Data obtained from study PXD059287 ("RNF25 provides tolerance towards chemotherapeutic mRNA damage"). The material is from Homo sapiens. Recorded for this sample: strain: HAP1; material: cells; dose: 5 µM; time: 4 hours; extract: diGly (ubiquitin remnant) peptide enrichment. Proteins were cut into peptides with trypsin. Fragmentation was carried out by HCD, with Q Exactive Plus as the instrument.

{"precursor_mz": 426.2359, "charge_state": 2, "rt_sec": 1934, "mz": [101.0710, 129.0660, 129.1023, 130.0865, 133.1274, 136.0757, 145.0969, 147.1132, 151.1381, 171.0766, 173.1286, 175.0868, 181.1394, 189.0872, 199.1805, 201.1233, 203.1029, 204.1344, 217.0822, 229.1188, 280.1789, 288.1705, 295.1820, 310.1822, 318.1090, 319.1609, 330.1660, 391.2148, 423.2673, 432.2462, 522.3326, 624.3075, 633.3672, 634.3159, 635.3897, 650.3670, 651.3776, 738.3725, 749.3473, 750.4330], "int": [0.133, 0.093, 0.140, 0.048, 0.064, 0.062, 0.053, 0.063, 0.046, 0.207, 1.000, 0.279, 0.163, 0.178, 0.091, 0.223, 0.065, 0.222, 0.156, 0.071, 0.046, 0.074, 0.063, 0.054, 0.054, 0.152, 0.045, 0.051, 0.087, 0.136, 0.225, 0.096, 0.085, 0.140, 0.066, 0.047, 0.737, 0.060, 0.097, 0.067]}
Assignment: TDLIEEK[Label:2H(4)] [uncertain, 55%] or TDLLEEK[Label:2H(4)] [outside chance, 15%] or TDILEEK[Label:2H(4)] [outside chance, 15%]
Leucine and isoleucine cannot be told apart here.
Fragment assignments for the leading candidate:
  151.1381 y1
  280.1789 y2
  635.3897 y5
  217.0822 b2
  330.1660 b3
  133.1274 y1-H2O
  391.2148 y3-H2O
  189.0872 a2